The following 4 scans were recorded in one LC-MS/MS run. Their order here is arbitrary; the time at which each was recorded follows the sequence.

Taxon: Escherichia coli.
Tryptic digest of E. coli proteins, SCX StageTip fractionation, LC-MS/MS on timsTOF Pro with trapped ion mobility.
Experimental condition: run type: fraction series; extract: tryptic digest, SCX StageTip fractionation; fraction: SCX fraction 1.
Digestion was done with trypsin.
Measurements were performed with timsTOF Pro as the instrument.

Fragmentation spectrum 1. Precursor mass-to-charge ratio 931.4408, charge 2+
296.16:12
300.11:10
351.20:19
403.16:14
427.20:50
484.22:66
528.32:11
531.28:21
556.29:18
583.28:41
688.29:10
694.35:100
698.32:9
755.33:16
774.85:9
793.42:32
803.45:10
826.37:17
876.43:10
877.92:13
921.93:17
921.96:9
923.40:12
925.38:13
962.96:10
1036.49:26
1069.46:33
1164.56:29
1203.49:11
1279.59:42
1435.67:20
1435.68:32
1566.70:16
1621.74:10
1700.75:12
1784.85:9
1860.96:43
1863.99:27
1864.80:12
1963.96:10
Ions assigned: 296.16 [b3]; 403.16 [int MGVD]; 427.20 [b4]; 484.22 [b5]; 531.28 [y4]; 583.28 [b6]; 694.35 [y5]; 698.32 [b7]; 755.33 [b8]; 774.85 [y14-H2O^2]; 793.42 [y6]; 826.37 [b9]; 923.40 [b10-NH3]; 1036.49 [y8]; 1069.46 [b11]; 1164.56 [y10]; 1279.59 [y11]; 1435.68 [y13]; 1566.70 [y14]
Shortlist:
#1 (pyro)-QIAMGVDGANEVYNEIR | 0.99
RT: 76.2 min

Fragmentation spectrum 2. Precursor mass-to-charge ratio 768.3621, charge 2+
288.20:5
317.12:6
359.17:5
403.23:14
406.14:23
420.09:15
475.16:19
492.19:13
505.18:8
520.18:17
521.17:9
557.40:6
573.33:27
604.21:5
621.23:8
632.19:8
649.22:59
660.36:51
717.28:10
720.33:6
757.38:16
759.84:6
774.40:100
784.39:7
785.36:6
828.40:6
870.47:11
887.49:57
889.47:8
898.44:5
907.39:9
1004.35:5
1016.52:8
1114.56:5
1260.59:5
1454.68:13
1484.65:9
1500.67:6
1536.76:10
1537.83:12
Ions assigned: 288.20 [y2]; 403.23 [y3]; 406.14 [b3]; 492.19 [a4]; 520.18 [b4]; 573.33 [y5]; 621.23 [a5]; 632.19 [b5-NH3]; 649.22 [b5]; 660.36 [y6]; 757.38 [y7-NH3]; 759.84 [prec-NH3^2]; 774.40 [y7]; 887.49 [y8]; 1016.52 [y9]
Shortlist:
#1 (pyro)-QFM(ox)NELNSGLDLR | 0.99
RT: 71.0 min

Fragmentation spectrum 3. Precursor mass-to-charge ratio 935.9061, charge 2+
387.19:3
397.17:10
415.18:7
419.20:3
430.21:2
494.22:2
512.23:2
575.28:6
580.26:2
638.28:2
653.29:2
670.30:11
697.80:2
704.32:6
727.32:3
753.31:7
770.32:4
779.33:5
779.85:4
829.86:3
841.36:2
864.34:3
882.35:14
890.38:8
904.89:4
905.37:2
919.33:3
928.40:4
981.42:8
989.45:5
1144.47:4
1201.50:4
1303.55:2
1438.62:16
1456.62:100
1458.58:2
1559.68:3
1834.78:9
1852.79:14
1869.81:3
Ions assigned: 387.19 [a4]; 397.17 [b4-H2O]; 415.18 [b4]; 494.22 [b5-H2O]; 512.23 [b5]; 575.28 [int PGTGYV]; 638.28 [y5]; 670.30 [b7]; 727.32 [b8]; 753.31 [y6]; 770.32 [y14-H2O^2]; 779.33 [y14^2]; 829.86 [y15^2]; 864.34 [y7-H2O]; 882.35 [y7]; 890.38 [b9]; 981.42 [y8]; 989.45 [b10]; 1144.47 [y9]; 1201.50 [y10]; 1438.62 [y13-H2O]; 1456.62 [y13]
Shortlist:
#1 (pyro)-QTTTPGTGYVEDGYDQR | 0.99
RT: 48.2 min

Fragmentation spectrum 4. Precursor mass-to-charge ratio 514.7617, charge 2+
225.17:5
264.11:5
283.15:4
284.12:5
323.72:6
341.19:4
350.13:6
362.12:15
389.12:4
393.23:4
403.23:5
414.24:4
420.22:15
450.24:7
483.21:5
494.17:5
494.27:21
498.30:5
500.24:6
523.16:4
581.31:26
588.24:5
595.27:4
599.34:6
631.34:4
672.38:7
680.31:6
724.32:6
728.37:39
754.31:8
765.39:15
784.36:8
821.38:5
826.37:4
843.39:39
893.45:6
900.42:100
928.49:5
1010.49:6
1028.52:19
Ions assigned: 284.12 [b3-NH3]; 350.13 [int DFS]; 494.27 [y4]; 581.31 [y5]; 680.31 [b6-H2O]; 728.37 [y6]; 826.37 [y7-NH3]; 843.39 [y7]; 900.42 [y8]; 1028.52 [prec]
Shortlist:
#1 KGDFSYVGR | 0.99
RT: 35.2 min